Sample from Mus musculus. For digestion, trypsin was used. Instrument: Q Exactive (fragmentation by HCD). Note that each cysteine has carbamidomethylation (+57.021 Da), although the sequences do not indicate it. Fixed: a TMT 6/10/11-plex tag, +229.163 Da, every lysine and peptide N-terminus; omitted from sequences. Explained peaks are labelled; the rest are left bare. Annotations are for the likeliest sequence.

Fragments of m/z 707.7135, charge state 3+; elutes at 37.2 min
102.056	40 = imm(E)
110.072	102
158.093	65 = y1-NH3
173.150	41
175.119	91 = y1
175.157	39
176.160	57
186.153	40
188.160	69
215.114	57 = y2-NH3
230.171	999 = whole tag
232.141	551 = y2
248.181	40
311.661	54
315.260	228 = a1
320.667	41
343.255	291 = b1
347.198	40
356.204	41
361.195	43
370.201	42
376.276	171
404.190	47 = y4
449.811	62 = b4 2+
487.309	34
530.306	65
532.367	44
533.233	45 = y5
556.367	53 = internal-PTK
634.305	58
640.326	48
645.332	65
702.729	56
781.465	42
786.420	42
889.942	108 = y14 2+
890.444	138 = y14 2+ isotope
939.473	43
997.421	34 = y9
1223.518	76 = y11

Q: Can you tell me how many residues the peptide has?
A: The peptide has 15 residues.

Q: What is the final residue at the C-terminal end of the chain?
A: Arginine, i.e. R.

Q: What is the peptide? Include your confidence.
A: {"LPTKPETSFEEGDGR": "99%"}

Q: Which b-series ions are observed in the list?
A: b1 and b4.

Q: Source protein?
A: Liprin-beta-1 (Ppfibp1, Q8C8U0), residues 396 to 410.

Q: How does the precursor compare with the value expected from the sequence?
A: Theory gives m/z 707.7125; the error is then +1.5 ppm.

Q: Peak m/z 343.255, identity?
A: The m/z 343.255 peak is b1, meaning the first residue (L), charge 1+.